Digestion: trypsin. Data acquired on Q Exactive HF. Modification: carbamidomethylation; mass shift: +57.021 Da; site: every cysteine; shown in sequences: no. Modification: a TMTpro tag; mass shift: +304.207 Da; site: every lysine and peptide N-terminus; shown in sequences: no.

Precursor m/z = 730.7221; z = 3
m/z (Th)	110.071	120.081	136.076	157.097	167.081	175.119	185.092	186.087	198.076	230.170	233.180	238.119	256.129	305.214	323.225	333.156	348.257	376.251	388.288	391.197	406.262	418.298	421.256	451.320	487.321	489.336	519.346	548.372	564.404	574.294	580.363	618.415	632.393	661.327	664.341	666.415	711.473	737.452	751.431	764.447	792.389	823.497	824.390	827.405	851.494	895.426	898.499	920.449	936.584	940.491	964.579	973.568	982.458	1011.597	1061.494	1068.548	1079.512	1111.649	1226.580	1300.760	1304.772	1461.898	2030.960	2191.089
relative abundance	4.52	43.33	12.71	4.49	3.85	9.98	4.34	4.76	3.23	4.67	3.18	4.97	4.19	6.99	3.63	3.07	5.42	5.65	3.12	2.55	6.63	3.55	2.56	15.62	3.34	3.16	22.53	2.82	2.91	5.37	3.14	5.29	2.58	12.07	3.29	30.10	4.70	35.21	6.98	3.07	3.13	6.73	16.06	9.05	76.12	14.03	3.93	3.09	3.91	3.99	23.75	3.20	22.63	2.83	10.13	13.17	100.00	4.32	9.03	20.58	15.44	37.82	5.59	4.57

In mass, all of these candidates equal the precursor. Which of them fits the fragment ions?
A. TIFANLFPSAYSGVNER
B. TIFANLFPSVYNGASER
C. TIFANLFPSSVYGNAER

Option A. The number of matched b and y ions is 15 for A, 13 for B and 12 for C.

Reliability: high
Matched peaks:
120.081: immonium F
136.076: immonium Y
157.097: internal GV
167.081: internal PS-H2O
175.119: y1
185.092: internal PS
186.087: internal AN
238.119: internal PSA-H2O
256.129: internal PSA
305.214: cleaved tag
333.156: internal FAN
406.262: b1
519.346: b2
574.294: y5
661.327: y6
666.415: b3
737.452: b4
823.497: a5
824.390: y7
827.405: y15-H2O++
851.494: b5
895.426: y8
936.584: a6
964.579: b6
982.458: y9
1061.494: y10-H2O
1079.512: y10
1111.649: b7
1226.580: y11